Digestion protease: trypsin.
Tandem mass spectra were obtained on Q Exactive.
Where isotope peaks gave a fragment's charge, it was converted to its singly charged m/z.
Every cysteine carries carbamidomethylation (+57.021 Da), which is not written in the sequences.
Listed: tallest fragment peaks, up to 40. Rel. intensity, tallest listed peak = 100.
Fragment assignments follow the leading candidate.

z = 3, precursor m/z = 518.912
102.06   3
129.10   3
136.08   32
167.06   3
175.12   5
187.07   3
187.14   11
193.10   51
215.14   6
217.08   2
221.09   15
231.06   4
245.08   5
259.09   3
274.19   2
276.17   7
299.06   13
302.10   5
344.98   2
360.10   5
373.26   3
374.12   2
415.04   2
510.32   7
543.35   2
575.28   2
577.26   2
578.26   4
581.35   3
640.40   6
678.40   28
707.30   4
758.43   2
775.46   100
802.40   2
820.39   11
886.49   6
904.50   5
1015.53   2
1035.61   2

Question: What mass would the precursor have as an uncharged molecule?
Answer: 1553.714 Da, which is the difference m/z − 1.00728 multiplied by 3.

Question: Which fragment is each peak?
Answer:
175.12  y1 +R
274.19  y2 +V
373.26  y3 +V
510.32  y4 +H
581.35  y5 +A
678.40  y6 +P
775.46  y7 +P
904.50  y8 +E
221.09  b2 +GY
758.43  y7-NH3
886.49  y8-H2O
1015.53  y9-H2O
193.10  a2
187.07  int(AD)
217.08  int(DE-CO)
231.06  int(DD)
245.08  int(DE)
259.09  int(EE)
302.10  int(ADD)
360.10  int(DDE)
374.12  int(DEE)
102.06  Imm-E
136.08  Imm-Y

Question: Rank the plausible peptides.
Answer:
  GYADDEEPPAHVVR | 0.99

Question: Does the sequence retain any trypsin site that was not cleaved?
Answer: There are none.

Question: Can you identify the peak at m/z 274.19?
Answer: Peak at m/z 274.19, assigned y2: the last 2 residues (VR), charge 1+.

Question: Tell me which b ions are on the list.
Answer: b2.